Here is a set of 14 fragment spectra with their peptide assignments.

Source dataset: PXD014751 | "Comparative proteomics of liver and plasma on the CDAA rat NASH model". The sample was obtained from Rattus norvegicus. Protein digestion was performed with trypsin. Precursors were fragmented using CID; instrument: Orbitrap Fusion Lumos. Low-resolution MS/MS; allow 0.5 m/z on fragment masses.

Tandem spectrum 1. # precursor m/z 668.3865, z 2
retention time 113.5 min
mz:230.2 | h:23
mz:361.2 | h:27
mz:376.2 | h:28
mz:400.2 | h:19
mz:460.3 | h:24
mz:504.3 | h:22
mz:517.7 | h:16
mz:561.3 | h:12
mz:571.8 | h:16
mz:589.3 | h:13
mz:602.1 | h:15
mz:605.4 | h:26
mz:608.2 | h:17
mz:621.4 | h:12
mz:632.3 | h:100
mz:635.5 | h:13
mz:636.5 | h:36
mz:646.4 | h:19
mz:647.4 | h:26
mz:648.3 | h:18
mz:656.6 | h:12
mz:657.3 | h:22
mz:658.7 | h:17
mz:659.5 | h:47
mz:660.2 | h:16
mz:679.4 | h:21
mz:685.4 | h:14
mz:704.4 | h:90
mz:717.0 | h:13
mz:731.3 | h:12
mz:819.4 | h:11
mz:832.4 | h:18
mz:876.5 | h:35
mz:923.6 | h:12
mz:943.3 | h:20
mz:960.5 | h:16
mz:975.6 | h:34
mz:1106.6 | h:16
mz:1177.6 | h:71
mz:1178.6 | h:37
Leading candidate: [+229.1629]-MVGDVTGAK[+229.1629]
Estimated confidence: confident
Precursor mass error: -3.7 ppm | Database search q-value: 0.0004 | From protein: RCG47484, isoform CRA_a (Ifitm1, A6HXM4) | Residues: 68-76 | Species: Rattus norvegicus
Assignments: b4 632.3, y5 704.4, precursor-18(2+) 659.5, y7 876.5, y8 975.6, y1 376.2, b1 361.2, y4 605.4, b2 460.3, y3 504.3, b6 832.4, b8 960.5, b5 731.3, y6 819.4

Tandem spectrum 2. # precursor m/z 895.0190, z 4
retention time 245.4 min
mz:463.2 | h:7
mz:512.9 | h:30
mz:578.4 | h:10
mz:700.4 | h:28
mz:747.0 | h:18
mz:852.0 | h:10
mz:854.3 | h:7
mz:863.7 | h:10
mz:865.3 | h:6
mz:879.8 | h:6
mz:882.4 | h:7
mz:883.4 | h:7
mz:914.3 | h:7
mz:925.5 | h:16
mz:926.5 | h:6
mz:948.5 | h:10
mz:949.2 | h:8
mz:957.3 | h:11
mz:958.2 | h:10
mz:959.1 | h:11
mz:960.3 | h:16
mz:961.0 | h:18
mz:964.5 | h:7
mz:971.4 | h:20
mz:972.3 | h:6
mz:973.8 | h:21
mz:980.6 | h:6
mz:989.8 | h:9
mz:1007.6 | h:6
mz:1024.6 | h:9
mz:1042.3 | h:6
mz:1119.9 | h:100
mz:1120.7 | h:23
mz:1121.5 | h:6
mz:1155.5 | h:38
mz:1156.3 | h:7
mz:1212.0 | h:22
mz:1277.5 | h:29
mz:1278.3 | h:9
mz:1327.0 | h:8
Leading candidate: [+229.1629]-INQDPQVMLAPLISIALK[+229.1629]VSQLQERTGR
Estimated confidence: fairly confident
Precursor mass error: -3.4 ppm | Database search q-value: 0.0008 | From protein: Phosphoglucomutase-1 (Pgm1, P38652) | Residues: 528-555 | Species: Rattus norvegicus
Assignments: y18(2+) 1119.9, y19(2+) or b8 1155.5, b7(2+) 512.9, y21(2+) 1277.5, b4 700.4, y20(2+) 1212.0, y18(3+) 747.0, y24(3+) 960.3, b6 925.5, b8(2+) or y10-18(2+) 578.4, y21(3+) 852.0, b7 1024.6, y22(2+) 1327.0, y15-18(2+) 949.2, b6(2+) 463.2, b6 M+1 926.5, b7-17 1007.6

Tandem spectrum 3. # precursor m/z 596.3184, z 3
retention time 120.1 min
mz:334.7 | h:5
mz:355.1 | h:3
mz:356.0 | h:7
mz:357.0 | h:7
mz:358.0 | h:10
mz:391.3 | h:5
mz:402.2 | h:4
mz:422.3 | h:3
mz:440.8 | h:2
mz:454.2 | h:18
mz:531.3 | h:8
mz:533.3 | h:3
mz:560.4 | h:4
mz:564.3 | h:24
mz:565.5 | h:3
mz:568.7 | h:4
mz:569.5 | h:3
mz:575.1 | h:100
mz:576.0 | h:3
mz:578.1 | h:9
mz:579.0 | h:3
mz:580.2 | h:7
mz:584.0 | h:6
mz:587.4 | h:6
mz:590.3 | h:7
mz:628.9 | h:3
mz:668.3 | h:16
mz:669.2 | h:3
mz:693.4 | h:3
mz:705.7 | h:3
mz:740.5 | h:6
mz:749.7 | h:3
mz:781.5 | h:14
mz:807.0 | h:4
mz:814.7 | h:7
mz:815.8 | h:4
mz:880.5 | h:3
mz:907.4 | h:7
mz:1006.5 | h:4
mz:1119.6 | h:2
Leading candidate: [+229.1629]-M[+15.9949]PFTNAVIHEVQR
Estimated confidence: confident
Precursor mass error: -3.6 ppm | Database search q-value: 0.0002
Assignments: y10-18(2+) 575.1, b6(2+) 454.2, y5 668.3, y6 781.5, y4 531.3, b6 907.4, y10(2+) 584.0, y5(2+) 334.7, y6(2+) 391.3, b7 1006.5, b8(2+) 560.4, y3 402.2, b12(2+) 807.0, b10(2+) 693.4, y7 880.5, y5 M+1 669.2, b9(2+) 628.9, y9(2+) 533.3, b8 1119.6, y7(2+) 440.8

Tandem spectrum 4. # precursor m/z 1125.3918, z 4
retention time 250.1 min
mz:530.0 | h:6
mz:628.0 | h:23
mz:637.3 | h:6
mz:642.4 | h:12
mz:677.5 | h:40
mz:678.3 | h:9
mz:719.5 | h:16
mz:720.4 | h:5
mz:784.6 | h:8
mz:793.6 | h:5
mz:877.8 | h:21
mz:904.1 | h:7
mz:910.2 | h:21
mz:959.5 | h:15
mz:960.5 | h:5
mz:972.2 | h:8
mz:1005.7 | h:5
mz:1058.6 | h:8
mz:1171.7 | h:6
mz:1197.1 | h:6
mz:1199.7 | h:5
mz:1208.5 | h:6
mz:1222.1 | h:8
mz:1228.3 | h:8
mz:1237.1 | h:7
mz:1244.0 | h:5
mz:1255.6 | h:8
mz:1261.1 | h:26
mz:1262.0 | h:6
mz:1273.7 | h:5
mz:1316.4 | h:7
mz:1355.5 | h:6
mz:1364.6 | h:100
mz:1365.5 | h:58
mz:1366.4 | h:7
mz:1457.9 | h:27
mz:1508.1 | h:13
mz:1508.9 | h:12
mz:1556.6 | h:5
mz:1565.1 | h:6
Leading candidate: [+229.1629]-IEVAPGYVITVLTWPGTNPLLHSILLNSHTDVVPVFK[+229.1629]
Estimated confidence: fairly confident
Precursor mass error: -1.4 ppm | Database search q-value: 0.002
Assignments: y23(2+) 1364.6, b25(2+) 1457.9, y22(3+) 877.8, y23(3+) 910.2, y4 719.5, b7 959.5, y25(2+) 1508.1, b4 642.4, y24(3+) 972.2, b8 1058.6, b9 1171.7, b7 M+1 960.5, y4 M+1 720.4

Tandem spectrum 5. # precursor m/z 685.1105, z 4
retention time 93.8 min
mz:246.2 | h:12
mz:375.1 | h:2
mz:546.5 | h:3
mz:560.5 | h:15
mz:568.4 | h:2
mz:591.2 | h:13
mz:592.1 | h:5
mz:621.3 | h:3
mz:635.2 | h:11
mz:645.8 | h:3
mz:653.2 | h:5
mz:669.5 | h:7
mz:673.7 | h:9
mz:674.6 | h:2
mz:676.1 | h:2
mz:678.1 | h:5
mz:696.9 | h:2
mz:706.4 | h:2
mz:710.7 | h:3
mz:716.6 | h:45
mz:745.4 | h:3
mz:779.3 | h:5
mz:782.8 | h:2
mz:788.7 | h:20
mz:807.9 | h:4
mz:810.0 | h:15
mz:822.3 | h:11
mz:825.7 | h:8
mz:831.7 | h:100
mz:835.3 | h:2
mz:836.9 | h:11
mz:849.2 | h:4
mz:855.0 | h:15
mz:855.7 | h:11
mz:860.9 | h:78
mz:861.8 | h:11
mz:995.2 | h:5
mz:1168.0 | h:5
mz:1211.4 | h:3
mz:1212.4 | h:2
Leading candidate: [+229.1629]-SMVNTK[+229.1629]PEK[+229.1629]AEEDSEEAR
Estimated confidence: confident
Precursor mass error: -2.9 ppm | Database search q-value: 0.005 | From protein: Hsp90 co-chaperone Cdc37 (Cdc37, Q63692) | Residues: 128-145 | Species: Rattus norvegicus
Assignments: b16(3+) 831.7, b13(3+) 716.6, b15(3+) 788.7, y12(2+) 810.0, b6(2+) 560.5, y5 591.2, y2 246.2, b11(3+) 635.2, b8(2+) 673.7, y5 M+1 592.1, y17(3+) 807.9, y17(2+) 1211.4, y7 835.3, y6 706.4, y10(2+) 696.9, y3 375.1

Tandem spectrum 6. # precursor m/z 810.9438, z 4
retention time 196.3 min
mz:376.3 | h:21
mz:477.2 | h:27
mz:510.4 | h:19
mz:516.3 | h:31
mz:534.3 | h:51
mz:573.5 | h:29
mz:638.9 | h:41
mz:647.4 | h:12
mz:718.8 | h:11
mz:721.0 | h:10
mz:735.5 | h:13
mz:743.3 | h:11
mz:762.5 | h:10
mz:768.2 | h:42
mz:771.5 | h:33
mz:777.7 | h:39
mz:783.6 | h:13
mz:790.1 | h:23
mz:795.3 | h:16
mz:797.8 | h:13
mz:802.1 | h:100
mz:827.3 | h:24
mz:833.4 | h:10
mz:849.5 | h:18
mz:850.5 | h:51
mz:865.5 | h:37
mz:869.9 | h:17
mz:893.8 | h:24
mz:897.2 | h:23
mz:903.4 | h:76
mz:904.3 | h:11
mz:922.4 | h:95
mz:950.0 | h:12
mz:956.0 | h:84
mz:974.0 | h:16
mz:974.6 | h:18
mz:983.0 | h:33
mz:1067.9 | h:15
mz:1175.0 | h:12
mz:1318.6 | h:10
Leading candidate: [+229.1629]-SAYALGGLGSGIC[+57.0215]PNK[+229.1629]ETLMDLGTK[+229.1629]
Estimated confidence: confident
Precursor mass error: -1.3 ppm | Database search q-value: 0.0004 | From protein: Carbamoyl-phosphate synthase [ammonia], mitochondrial (Cps1, P07756) | Residues: 588-612 | Species: Rattus norvegicus
Assignments: y12(2+) 903.4, y3 534.3, b12(2+) 638.9, y13(2+) 983.0, y2 477.2, y1 376.3, b9(2+) 510.4, b7 849.5, b17(2+) or y15(2+) 1067.9, y10(2+) 797.8, b5 735.5, y4 647.4, b19(2+) 1175.0, b13(2+) 718.8, y5 762.5

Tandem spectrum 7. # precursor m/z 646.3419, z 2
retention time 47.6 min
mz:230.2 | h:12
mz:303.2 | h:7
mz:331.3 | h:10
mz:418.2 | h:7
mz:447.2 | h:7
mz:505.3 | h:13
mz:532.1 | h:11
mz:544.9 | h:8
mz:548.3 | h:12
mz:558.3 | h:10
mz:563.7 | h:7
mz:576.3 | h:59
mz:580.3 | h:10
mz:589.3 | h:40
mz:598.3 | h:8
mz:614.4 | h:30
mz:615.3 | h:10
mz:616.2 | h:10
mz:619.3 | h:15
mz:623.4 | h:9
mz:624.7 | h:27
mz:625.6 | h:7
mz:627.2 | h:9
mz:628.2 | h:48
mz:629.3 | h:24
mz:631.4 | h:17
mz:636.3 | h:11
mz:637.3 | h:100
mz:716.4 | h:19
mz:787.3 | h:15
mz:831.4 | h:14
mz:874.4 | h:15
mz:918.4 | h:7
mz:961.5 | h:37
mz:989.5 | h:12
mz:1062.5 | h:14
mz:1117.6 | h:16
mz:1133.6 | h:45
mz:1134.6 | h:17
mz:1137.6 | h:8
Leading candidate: [+229.1629]-TSSAAPSSAQR
Estimated confidence: confident
Precursor mass error: -3.0 ppm | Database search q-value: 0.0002 | From protein: BRCA1-associated protein (Brap, A6J1D1) | Residues: 92-102 | Species: Rattus norvegicus
Assignments: precursor-18(2+) 637.3, b4 576.3, y10 961.5, y7 716.4, b10 1117.6, y9 874.4, y8 787.3, a5 619.3, b7 831.4, b3 505.3, b9 989.5, y5 548.3, b1 331.3, b4-18 558.3, y6-18 627.2, b2 418.2, y2 303.2, b8 918.4

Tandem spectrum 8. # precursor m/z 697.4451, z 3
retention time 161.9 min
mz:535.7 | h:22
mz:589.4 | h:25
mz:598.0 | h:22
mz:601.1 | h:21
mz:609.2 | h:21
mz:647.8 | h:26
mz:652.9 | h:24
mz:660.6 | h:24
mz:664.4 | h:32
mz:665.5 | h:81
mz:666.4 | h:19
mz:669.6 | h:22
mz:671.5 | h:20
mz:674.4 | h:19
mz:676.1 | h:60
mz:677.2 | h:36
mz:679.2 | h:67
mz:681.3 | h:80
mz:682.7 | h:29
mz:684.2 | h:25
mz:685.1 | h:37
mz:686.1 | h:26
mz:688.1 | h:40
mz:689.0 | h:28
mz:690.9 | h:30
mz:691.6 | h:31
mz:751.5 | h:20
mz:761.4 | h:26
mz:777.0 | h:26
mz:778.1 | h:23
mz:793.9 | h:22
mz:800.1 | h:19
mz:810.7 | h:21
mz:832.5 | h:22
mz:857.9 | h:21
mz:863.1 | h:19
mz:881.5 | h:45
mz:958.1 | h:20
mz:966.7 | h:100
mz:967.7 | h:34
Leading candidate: [+229.1629]-VFIGNLNTAVVK[+229.1629]K[+229.1629]
Estimated confidence: fairly confident
Precursor mass error: -4.6 ppm | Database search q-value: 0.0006
Assignments: b11(2+) 679.2, y12(2+) 881.5, precursor-18(3+) 691.6, b3 589.4, y3 832.5, y10(2+) 751.5

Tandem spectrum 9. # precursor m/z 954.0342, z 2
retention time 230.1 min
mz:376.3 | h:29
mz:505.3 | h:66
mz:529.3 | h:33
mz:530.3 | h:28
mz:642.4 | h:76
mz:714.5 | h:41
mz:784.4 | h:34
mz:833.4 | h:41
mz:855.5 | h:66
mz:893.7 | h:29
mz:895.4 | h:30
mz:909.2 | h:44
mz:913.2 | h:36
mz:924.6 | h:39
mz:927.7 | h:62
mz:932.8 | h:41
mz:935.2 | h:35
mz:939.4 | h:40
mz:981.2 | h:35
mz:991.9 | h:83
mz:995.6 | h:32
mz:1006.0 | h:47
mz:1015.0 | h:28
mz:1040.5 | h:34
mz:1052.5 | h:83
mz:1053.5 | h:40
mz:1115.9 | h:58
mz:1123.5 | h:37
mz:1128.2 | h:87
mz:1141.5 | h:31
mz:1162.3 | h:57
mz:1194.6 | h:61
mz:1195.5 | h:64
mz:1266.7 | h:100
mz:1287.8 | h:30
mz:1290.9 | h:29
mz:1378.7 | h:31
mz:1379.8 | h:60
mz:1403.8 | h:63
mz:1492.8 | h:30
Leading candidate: [+229.1629]-WLLAAAGVEFDEK[+229.1629]
Estimated confidence: confident
Precursor mass error: -3.5 ppm | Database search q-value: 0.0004
Assignments: y7 1052.5, b3 642.4, y2 505.3, b6 855.5, y9 1194.6, y7 M+1 1053.5, y8 1123.5, b5 784.4, b2 529.3, y6 995.6, y11 1378.7, b10 1287.8, y1 376.3

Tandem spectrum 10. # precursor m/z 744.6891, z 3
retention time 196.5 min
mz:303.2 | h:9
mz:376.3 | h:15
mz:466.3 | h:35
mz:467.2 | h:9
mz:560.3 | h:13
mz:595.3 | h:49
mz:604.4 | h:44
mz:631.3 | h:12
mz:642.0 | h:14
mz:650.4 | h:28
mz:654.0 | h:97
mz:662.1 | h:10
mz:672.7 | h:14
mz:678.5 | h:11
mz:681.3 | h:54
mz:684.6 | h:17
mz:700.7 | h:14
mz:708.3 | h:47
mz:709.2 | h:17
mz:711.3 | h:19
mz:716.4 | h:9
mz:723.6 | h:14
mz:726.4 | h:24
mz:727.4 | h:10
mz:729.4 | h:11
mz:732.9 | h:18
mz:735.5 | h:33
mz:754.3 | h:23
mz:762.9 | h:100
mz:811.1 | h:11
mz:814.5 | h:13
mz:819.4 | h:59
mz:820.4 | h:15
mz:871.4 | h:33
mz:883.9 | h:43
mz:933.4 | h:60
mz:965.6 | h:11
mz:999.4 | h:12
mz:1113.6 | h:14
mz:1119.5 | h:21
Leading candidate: [+229.1629]-C[+57.0215]VDTDIWNQYLEYQR
Estimated confidence: confident
Precursor mass error: -2.9 ppm | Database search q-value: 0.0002
Assignments: b10(2+) 762.9, b6 933.4, b11(2+) 819.4, b9(2+) 681.3, y4 595.3, y5 708.3, b3 604.4, b12(2+) 883.9, y3 466.3, y6 871.4, y9(2+) 650.4, b7 1119.5, y5 M+1 709.2, y8 1113.6, b7(2+) 560.3, y7 999.4, b13(2+) 965.6, y3 M+1 467.2, y2 303.2

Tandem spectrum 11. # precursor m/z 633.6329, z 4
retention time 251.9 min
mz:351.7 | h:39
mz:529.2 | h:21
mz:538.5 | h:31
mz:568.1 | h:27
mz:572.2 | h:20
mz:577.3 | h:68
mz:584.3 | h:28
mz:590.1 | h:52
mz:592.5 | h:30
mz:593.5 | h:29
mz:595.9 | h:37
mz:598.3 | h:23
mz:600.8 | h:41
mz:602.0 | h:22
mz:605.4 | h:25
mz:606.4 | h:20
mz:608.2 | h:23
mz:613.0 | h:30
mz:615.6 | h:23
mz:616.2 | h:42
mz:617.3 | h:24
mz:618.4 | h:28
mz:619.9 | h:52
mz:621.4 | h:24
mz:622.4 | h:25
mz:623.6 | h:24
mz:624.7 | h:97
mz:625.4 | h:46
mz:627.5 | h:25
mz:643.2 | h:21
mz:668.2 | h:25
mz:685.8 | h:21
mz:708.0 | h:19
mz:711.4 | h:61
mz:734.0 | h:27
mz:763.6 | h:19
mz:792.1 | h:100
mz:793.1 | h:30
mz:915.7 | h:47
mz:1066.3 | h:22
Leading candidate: [+229.1629]-K[+229.1629]DNVIRLWEYLLELLR
Estimated confidence: fairly confident
Precursor mass error: -0.6 ppm | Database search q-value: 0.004 | From protein: Spectrin beta chain (Sptbn1, A6JQC5) | Residues: 503-518 | Species: Rattus norvegicus
Assignments: b13(3+) 711.4, y14(2+) 915.7, b2(2+) 351.7, b9(3+) 538.5, b12(3+) 668.2, b13(2+) 1066.3, y5 or y15-18(3+) 643.2

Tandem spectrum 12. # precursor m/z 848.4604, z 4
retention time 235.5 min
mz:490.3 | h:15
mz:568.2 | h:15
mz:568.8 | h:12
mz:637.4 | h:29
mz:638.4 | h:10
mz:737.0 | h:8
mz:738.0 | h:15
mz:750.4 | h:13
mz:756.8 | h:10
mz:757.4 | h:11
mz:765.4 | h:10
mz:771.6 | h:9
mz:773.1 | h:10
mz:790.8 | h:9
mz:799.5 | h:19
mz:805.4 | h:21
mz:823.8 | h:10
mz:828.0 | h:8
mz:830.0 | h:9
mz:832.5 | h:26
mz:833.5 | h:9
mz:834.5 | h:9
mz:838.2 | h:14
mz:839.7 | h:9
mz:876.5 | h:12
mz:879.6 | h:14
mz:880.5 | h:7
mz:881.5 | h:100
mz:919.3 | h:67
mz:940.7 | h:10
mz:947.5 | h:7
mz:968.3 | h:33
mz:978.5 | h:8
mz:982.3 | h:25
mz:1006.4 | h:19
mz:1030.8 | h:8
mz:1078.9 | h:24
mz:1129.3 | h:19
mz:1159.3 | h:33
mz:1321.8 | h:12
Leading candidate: [+229.1629]-C[+57.0215]YPDRVDYVDK[+229.1629]VLETTVEIFNK[+229.1629]
Estimated confidence: confident
Precursor mass error: -0.7 ppm | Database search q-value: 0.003 | From protein: Vacuolar protein sorting-associated protein 35 (Vps35, A0A8I6AI89) | Residues: 361-382 | Species: Rattus norvegicus
Assignments: b18(3+) 881.5, b19(3+) 919.3, b20(3+) 968.3, y3 637.4, b16(3+) 805.4, b14(3+) 738.0, y2 490.3, b7(2+) 568.2, b17(3+) 838.2, y5 879.6, y4 750.4, y18(3+) 876.5, b10(2+) 756.8, y3 M+1 638.4, b4 765.4, b15(3+) 771.6, y6 978.5, y5 M+1 880.5

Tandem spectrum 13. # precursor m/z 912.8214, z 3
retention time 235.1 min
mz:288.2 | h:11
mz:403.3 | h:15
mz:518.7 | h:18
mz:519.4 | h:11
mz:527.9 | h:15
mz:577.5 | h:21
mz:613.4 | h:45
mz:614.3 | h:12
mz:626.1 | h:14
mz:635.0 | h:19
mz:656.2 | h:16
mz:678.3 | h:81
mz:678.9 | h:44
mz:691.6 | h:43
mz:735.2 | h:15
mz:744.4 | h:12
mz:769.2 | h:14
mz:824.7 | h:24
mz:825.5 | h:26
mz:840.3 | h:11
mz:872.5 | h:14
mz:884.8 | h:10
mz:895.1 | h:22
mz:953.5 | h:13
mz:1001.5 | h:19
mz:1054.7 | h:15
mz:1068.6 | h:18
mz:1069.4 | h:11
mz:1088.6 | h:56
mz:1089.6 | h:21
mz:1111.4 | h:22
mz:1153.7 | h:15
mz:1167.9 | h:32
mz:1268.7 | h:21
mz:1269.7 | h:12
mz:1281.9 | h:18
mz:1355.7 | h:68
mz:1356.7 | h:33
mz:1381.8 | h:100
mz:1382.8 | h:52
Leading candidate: [+229.1629]-GVNLPNTEVDLPGLSEQDLLDLR
Estimated confidence: confident
Precursor mass error: -4.4 ppm | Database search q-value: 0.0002 | From protein: Pyruvate kinase PKLR (Pklr, P12928) | Residues: 251-273 | Species: Rattus norvegicus
Assignments: b11 1381.8, y12(2+) 678.3, y12 1355.7, y9 1088.6, b11 M+1 1382.8, b4 613.4, b11(2+) 691.6, y12 M+1 1356.7, b20(2+) 1167.9, b19(2+) 1111.4, y9 M+1 1089.6, b10 1268.7, b9(2+) 577.5, b10(2+) 635.0, y8 1001.5, b22(2+) 1281.9, b8 or b18(2+) 1054.7, y13(2+) 735.2, b9 1153.7, b8(2+) 527.9, y3 403.3, y7 872.5, y6 744.4, b10 M+1 1269.7, b4 M+1 614.3, y2 288.2

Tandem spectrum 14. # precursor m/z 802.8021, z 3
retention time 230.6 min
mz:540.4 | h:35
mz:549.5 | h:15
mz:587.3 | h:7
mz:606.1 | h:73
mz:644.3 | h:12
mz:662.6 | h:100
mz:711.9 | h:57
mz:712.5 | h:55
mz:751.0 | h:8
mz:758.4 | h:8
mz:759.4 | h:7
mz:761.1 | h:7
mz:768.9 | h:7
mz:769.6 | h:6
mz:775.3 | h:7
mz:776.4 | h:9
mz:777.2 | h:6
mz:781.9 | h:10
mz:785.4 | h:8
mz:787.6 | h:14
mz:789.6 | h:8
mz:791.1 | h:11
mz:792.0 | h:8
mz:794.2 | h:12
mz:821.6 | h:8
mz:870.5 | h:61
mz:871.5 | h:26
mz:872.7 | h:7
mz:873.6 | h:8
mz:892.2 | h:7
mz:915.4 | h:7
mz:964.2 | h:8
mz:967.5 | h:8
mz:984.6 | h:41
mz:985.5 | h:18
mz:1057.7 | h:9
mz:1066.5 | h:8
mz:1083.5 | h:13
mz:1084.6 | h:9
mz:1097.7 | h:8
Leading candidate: [+229.1629]-QAQLNLSILLVNPEGPTLTR
Estimated confidence: fairly confident
Precursor mass error: -0.0 ppm | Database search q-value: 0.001 | From protein: Fatty acid synthase (Fasn, P12785) | Residues: 2208-2227 | Species: Rattus norvegicus
Assignments: b10(2+) 662.6, b9(2+) 606.1, y8 870.5, y13(2+) or b11(2+) 711.9, b7 or y9 984.6, y8 M+1 871.5, b8(2+) 549.5, y10 1083.5, y6 644.3, y10 M+1 1084.6, y10-17 or b18(2+) 1066.5, b8 1097.7, y5 587.3, b12(2+) 768.9